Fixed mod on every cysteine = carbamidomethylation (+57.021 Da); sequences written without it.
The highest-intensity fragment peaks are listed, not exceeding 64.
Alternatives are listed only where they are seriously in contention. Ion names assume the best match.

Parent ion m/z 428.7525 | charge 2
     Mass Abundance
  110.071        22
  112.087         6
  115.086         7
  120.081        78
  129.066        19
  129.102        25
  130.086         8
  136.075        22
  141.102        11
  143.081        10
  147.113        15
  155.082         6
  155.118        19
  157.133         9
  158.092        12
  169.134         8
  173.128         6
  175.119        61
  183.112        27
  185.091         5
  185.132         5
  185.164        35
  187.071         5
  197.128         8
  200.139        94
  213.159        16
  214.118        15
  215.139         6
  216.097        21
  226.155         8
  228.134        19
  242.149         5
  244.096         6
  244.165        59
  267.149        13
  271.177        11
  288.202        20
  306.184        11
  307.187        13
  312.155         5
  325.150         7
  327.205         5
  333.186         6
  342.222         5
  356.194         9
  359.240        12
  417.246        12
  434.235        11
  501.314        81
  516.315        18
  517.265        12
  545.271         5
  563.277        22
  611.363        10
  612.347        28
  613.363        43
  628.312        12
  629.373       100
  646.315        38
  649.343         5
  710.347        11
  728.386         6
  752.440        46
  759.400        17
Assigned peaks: immonium R-NH3 112.09 | y1-NH3 158.09 | y1 175.12 | a2 200.14 | internal-AAA 214.12 | b2 228.13 | y2-NH3 271.18 | y2 288.20 | b3 356.19 | y3 359.24 | y5 501.31 | y6-NH3 612.35 | y6 629.37
Call: NLQAAALR (confidence 0.99)
Formula: C36H65N13O11; Theoretical neutral mass: 855.4926 Da; Precursor mass error: -2.6 ppm; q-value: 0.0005; Observed mass: 855.490 Da; Order not fixed by the main ion series: N1-L2

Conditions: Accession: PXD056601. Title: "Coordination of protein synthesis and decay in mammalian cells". Sample organism: Mus musculus. The digest was prepared with trypsin. Mass spectrometer Orbitrap Exploris 480, fragmentation HCD.